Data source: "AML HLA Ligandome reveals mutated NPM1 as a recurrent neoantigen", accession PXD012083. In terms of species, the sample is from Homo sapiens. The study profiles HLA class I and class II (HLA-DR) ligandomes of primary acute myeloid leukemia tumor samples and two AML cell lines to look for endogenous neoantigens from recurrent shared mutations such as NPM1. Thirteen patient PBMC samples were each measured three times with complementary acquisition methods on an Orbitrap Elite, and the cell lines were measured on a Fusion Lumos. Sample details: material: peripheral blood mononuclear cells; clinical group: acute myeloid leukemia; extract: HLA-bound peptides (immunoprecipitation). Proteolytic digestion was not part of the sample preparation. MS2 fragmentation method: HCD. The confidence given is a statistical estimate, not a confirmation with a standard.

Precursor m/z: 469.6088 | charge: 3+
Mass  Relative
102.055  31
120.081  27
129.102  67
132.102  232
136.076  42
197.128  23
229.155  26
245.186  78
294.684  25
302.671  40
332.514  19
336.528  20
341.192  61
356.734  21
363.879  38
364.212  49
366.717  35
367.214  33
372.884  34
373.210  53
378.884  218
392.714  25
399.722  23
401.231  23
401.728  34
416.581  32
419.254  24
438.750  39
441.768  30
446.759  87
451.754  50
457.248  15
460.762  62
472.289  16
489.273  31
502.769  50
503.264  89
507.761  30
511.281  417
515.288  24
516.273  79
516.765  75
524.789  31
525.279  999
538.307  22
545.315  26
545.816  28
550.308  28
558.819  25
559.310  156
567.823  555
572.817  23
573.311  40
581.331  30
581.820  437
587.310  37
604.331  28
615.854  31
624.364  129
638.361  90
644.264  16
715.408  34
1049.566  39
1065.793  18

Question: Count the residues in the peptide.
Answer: The peptide is 11 residues long.

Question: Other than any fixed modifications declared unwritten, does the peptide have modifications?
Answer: No reportable modification.

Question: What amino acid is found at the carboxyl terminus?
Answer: The residue is leucine or isoleucine (L/I).

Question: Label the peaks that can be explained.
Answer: 525.279 = b8^2 | 581.820 = b9^2 | 132.102 = y1 | 638.361 = b10^2 | 516.273 = b8-H2O^2 | 245.186 = y2 | 516.765 = b8-NH3^2 | 460.762 = b7^2 | 451.754 = b7-H2O^2 | 136.076 = imm(Y) | 573.311 = b9-NH3^2 | 302.671 = b4^2 | 587.310 = b4-NH3 | 366.717 = b5^2 | 715.408 = b5-NH3 | 102.055 = imm(E) | 604.331 = b4 | 401.231 = b6-H2O^2 | 572.817 = b9-H2O^2

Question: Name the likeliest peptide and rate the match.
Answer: {"RRYQKSTELLI": 0.99}

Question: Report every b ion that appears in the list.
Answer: b4, b5, b7, b8, b9 and b10.

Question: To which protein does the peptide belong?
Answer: Histone H3.3 (H3-3A, P84243), residues 53 to 63; the same sequence is also encoded elsewhere (other genes: 5).